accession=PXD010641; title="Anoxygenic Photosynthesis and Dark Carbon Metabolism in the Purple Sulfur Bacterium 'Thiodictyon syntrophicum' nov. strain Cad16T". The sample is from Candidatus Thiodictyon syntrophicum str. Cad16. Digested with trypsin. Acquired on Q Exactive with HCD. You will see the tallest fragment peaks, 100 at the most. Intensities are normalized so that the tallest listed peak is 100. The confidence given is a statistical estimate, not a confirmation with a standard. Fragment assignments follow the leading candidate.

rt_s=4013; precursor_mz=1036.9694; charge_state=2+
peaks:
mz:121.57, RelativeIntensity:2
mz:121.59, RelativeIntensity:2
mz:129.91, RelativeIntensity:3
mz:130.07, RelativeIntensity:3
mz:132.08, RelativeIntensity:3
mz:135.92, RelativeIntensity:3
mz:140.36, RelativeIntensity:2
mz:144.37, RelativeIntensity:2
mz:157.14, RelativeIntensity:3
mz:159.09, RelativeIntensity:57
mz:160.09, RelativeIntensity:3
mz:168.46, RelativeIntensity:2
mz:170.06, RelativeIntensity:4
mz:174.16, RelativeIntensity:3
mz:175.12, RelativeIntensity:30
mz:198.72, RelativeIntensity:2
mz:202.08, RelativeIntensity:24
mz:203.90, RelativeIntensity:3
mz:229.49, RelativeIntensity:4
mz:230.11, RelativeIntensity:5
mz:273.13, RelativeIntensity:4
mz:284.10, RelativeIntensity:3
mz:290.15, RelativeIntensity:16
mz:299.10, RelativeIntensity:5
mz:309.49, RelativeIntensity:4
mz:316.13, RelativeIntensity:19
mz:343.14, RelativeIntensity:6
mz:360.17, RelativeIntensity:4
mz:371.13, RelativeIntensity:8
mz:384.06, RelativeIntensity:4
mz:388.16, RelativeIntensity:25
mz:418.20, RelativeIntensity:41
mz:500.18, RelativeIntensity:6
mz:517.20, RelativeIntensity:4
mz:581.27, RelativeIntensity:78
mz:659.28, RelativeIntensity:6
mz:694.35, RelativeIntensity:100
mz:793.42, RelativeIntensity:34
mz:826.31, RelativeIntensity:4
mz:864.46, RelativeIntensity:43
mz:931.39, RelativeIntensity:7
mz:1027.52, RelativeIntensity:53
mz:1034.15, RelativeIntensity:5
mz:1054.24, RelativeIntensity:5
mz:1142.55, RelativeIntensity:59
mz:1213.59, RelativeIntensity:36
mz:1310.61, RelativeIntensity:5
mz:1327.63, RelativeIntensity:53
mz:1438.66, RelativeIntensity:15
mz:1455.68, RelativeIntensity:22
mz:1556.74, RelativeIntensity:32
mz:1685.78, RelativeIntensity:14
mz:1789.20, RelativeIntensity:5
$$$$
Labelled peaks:
m/z 159.09: imm W
m/z 175.12: y1
m/z 202.08: b2
m/z 230.11: internal-TQ
m/z 290.15: y2
m/z 316.13: internal-WE
m/z 360.17: a3
m/z 371.13: b3-NH3
m/z 388.16: b3
m/z 418.20: y3
m/z 500.18: b4-NH3
m/z 517.20: b4
m/z 581.27: y4
m/z 694.35: y5
m/z 793.42: y6
m/z 864.46: y7
m/z 931.39: b8
m/z 1027.52: y8
m/z 1142.55: y9
m/z 1213.59: y10
m/z 1310.61: y11-NH3
m/z 1327.63: y11
m/z 1438.66: y12-NH3
m/z 1455.68: y12
m/z 1556.74: y13
m/z 1685.78: y14
Suggested sequence: SNWETQNADYAVLYQDR (99%)
Calculated monoisotopic mass: 2071.9235 Da; Precursor error: +0.3 ppm; Intensity explained: 89%; Bonds covered: 15 of 16; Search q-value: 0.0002; Taxon: Candidatus Thiodictyon; Measured neutral mass: 2071.924 Da; Order taken from the database: S1-N2